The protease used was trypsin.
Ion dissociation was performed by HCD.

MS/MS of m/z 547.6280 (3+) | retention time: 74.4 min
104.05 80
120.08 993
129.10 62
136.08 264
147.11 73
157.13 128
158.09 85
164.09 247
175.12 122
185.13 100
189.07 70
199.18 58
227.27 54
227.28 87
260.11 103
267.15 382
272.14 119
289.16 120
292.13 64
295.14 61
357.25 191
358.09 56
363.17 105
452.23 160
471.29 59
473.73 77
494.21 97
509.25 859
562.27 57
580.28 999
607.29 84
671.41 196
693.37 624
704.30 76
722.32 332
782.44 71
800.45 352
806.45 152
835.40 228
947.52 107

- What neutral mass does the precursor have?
  1639.862 Da. Working: subtract the proton mass 1.00728 from the m/z, then multiply by 3.

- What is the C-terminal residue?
  Arginine, written R.

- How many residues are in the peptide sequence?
  16 residues.

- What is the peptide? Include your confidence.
  MGAYAIDLLLAGYGGR (strong, 90%)

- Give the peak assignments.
  y1 (175.12), y3 (289.16), y4 (452.23), y5 (509.25), y6 (580.28), y7 (693.37), y8 (806.45), b2 (189.07), b3 (260.11), b5 (494.21), b6 (607.29), b7 (722.32), b8 (835.40), y1-NH3 (158.09), y3-NH3 (272.14), AI-CO internal (157.13), AI internal (185.13), GAY internal (292.13), GAYA internal (363.17), immonium M (104.05), immonium Y (136.08)

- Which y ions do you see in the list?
  y1, y3, y4, y5, y6, y7 and y8.

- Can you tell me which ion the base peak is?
  m/z 580.28 = y6; the last 6 residues (AGYGGR), charge 1+.